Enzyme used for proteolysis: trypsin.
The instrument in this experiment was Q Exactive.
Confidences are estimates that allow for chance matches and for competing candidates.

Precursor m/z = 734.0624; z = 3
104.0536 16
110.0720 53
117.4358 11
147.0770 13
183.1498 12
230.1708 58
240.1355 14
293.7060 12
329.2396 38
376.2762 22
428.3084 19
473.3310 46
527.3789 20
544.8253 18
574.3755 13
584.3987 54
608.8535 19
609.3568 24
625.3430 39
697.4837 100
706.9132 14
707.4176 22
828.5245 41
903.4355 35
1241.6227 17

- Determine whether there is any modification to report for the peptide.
  Yes, the peptide bears a TMT 6/10/11-plex tag on the N-terminus.

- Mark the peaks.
  Imm-M: 104.0536
Imm-H: 110.0720
intact tag: 230.1708
PAA internal: 240.1355
b1: 329.2396
b2: 428.3084
b3: 527.3789
b4: 584.3987
y5: 625.3430
b5: 697.4837
b6: 828.5245
y7: 903.4355
y11: 1241.6227

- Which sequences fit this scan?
  (+229.16)-VVVGLMMPAAVYDAHELR (99%)

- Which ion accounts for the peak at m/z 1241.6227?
  m/z 1241.6227 is y11: the last 11 residues (PAAVYDAHELR), charge 1+.